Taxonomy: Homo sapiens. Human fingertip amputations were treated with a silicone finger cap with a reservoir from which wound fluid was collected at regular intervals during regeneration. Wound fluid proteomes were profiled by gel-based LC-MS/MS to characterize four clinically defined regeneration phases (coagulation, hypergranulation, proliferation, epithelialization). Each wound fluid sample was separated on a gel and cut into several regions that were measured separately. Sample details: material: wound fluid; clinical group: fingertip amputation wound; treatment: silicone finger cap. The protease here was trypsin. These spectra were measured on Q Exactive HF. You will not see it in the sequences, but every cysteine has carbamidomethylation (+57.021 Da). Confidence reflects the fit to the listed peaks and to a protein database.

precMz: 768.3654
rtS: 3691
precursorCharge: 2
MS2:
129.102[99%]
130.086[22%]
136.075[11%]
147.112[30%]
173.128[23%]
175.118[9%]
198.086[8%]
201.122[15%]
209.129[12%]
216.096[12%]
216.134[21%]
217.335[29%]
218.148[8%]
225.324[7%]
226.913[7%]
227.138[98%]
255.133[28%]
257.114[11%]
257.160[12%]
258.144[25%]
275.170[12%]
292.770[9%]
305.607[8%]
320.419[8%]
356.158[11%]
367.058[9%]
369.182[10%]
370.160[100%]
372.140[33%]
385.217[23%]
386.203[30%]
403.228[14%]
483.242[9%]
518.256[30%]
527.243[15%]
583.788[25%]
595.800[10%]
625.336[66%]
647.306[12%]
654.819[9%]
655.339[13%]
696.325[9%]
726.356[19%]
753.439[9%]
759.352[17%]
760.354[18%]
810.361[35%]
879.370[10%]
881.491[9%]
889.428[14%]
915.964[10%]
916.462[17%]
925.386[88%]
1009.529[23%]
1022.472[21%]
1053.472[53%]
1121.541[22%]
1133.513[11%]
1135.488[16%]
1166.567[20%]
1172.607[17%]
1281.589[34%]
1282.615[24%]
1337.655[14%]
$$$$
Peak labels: 147.112 [y1 +K], 275.170 [y2 +Q], 403.228 [y3 +Q], 518.256 [y4 +D], 810.361 [y6 +YE], 925.386 [y7 +D], 1053.472 [y8 +K], 527.243 [y8²⁺], 1166.567 [y9 +L], 583.788 [y9²⁺], 1281.589 [y10 +D], 255.133 [b2 +[+26.0157]-EV], 370.160 [b3 +D], 483.242 [b4 +L], 726.356 [b6 +KD], 889.428 [b7 +Y], 129.102 [y1-H2O], 130.086 [y1-NH3], 257.160 [y2-H2O], 258.144 [y2-NH3], 385.217 [y3-H2O], 386.203 [y3-NH3], 227.138 [a2], 759.352 [p-H2O²⁺], 136.075 [imm Y]
Best hit: [+26.0157]-EVDLKDYEDQQK (90%)
Modified residues: an acetaldehyde adduct on the N-terminus; Monoisotopic mass: 1534.7151 Da; Error: +0.7 ppm; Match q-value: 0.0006; Species: Homo sapiens; Neutral mass: 1534.716 Da